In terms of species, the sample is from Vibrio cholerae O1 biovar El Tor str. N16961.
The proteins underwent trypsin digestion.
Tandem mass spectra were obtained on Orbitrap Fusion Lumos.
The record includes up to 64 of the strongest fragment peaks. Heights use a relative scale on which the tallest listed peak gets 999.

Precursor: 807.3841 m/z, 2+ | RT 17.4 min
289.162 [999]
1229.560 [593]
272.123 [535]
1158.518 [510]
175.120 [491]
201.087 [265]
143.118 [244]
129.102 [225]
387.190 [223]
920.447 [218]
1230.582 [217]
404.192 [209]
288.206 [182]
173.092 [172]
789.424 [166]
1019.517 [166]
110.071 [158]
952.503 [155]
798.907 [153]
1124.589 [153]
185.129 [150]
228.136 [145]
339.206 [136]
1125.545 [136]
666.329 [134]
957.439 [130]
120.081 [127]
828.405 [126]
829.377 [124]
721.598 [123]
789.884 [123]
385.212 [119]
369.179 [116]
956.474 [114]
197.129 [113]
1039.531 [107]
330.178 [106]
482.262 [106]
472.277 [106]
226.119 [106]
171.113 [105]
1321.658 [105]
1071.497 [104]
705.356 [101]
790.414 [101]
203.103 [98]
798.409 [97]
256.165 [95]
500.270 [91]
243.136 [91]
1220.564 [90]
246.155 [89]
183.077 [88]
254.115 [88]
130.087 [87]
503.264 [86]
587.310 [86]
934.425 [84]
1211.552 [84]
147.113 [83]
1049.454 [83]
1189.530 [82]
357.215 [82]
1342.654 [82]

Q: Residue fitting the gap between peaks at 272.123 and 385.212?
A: With a residue mass of 113.084, leucine or isoleucine (L/I) matches the gap of 113.089.

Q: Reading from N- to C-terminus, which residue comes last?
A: R = arginine.

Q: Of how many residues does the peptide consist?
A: The peptide is 14 residues long.

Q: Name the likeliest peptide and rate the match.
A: EAALASNQYYVN(+0.98)NR [0.90]; or EAALASNQYYVNN(+0.98)R [0.10]

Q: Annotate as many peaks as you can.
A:
175.120 → y1
289.162 → y2
404.192 → y3
503.264 → y4
666.329 → y5
829.377 → y6
957.439 → y7
1071.497 → y8
1158.518 → y9
1229.560 → y10
1342.654 → y11
201.087 → b2
272.123 → b3
385.212 → b4
1211.552 → y10-H2O
183.077 → b2-H2O
254.115 → b3-H2O
173.092 → a2
357.215 → a4
185.129 → int AL
256.165 → int AAL

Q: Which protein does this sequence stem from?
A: Small ribosomal subunit protein uS2 (rpsB, Q9KPV2), residues 82 to 95.

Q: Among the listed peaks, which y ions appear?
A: y1, y2, y3, y4, y5, y6, y7, y8, y9, y10 and y11.

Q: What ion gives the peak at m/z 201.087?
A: What appears at m/z 201.087 is b2, namely the first 2 residues (EA), charge 1+.